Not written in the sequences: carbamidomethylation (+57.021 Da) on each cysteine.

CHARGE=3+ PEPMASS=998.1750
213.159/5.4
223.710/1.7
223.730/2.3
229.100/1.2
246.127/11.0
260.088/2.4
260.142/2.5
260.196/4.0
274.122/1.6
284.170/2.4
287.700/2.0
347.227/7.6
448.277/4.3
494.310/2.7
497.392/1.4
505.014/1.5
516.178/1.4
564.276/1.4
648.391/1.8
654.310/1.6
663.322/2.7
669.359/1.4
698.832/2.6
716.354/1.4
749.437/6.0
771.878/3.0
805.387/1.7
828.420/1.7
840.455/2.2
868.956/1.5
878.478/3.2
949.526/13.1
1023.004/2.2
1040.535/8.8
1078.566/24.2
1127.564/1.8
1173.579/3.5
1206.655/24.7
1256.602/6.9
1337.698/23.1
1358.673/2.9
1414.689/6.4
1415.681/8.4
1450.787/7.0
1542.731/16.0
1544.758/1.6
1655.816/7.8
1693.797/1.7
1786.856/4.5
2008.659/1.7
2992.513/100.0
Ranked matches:
  IVEAARAEAESESAQIMKEAETSLTSIK: high, 99%
Modified residues: none | Elemental formula: C125H214N34O48S | Calculated monoisotopic mass: 2991.5070 Da | Precursor error: -1.3 ppm | Matched intensity: 86% | Source protein: Uncharacterized protein (NVIE_018270, A0A060HSE2) | Observed mass: 2991.503 Da | Order not shown by the fragments: I1-V2, E3-E8, A9-E10, S13-A14, S23-L24, I27-K28
Peaks accounted for:
y(2)+: 260.196
y(3)+: 347.227
y(4)+: 448.277
y(6)+: 648.391
y(7)+: 749.437
y(8)+: 878.478
y(9)+: 949.526
y(10)+: 1078.566
y(11)+: 1206.655
y(12)+: 1337.698
y(12)++: 669.359
y(13)+: 1450.787
y(16)++: 868.956
b(2)+: 213.159
b(8)+: 840.455
b(10)+: 1040.535
b(11)+: 1127.564
b(12)+: 1256.602
b(14)+: 1414.689
b(15)+: 1542.731
b(15)++: 771.878
b(16)+: 1655.816
b(16)++: 828.420
b(17)+: 1786.856
b(13)-H2O++: 663.322
b(14)-H2O++: 698.832
b(26)-NH3++: 1358.673
prec+: 2992.513
int(MK): 260.142
b(14)+ isotope: 1415.681

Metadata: Material from Nitrososphaera viennensis EN76 was analysed. Biomass filtered, bead-beating lysis, TRIzol protein extraction, methanol/acetone wash, in-solution Lys-C/trypsin digestion, desalting; 0.5 µg peptides on EASY-Spray C18, label-free DDA HCD on Q Exactive Plus. The digesting enzyme was trypsin. The experiment used Q Exactive Plus as its mass spectrometer. Peaks come from MaxQuant's processed lists, in which most multiply charged fragments are given as 1+.